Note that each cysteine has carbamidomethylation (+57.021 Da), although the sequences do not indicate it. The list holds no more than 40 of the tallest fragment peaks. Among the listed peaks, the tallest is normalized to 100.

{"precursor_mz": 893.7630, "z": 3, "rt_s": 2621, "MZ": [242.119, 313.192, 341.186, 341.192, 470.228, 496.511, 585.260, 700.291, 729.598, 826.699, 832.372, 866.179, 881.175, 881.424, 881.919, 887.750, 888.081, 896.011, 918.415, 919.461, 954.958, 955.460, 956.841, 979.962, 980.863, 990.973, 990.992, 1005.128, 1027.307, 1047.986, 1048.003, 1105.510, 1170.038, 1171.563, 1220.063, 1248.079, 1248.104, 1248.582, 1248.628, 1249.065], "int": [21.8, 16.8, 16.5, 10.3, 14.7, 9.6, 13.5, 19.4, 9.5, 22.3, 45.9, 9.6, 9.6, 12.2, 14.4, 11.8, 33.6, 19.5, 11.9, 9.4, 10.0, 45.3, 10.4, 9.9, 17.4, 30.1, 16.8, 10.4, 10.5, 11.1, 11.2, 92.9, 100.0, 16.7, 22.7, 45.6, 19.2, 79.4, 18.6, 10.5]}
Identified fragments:
mz,ion
881.424,y15++
954.958,y16++
1048.003,y18++
1105.510,y19++
1170.038,y20++
1248.079,y22++
700.291,b7+
918.415,b9+
887.750,parent-H2O+++
888.081,parent-NH3+++
881.919,y15++ iso1
1248.582,y22++ iso1
1249.065,y22++ iso2
Likeliest peptide: AIGVEDDAFNTFFSETGAGK(+114.04)HVPR (strong, 90%)
PTMs: a diglycine remnant of ubiquitin on K20; Formula: C118H175N33O39; Mass error: -2.0 ppm; Backbone bonds with an ion: 7 of 23; Observed mass: 2678.267 Da; Residues whose order the peaks leave open: A1-I2, G3-V4, N10-R24

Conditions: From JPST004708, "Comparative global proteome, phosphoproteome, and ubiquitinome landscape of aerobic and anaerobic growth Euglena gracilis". The sample originates from Euglena gracilis. Guanidine lysis, reduction/alkylation, methanol/chloroform precipitation, Trypsin/Lys-C digestion; K-epsilon-GG peptide immunoaffinity enrichment; nanoElute 2 LC with timsTOF HT, 60 min DDA, FragPipe search. The sample: strain: NIES-48; material: cells; treatment: anaerobic (sealed, dark, no shaking, 2 days); medium: nitrogen-free modified Cramer-Myers medium pH 3.5; extract: K-epsilon-GG ubiquitin remnant peptide enrichment; method: timsTOF HT, 60 min gradient, DDA. Cleaved with trypsin.